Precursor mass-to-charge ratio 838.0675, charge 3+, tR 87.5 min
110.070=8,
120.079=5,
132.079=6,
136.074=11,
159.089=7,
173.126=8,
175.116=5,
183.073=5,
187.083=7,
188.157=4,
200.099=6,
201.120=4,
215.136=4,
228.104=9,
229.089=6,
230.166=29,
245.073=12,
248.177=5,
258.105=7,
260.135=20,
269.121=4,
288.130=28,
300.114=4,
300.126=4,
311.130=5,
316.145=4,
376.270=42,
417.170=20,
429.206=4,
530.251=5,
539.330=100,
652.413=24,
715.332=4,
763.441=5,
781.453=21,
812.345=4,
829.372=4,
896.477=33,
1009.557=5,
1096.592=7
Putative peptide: TWELANNMQEAQSIDEIYK(+229.16)
Match probability: 99%
PTMs: a TMT 6/10/11-plex tag on K19
Elemental formula: C107[13C]4H171N26[15N]O37S
Mass error: -13.8 ppm
Matched intensity: 85%
Bonds covered: 12 of 18
Neutral mass: 2511.181 Da
Annotation: 376.270: y1, 539.330: y2, 652.413: y3, 781.453: y4, 896.477: y5, 1009.557: y6, 1096.592: y7, 288.130: b2, 417.170: b3, 530.251: b4, 715.332: b6, 829.372: b7, 763.441: y4-H2O, 812.345: b7-NH3, 260.135: a2, 173.126: internal-SI-CO, 200.099: internal-AQ, 201.120: internal-SI, 229.089: internal-NN, 245.073: internal-DE, 258.105: internal-QE, 300.126: internal-ANN, 316.145: internal-SID, 429.206: internal-WEL, 136.074: imm(Y), 159.089: imm(W), 230.166: cleaved tag

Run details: The biological source of the sample is Mus musculus. The peptides result from digestion with trypsin. Acquired on Orbitrap Exploris 240 with HCD.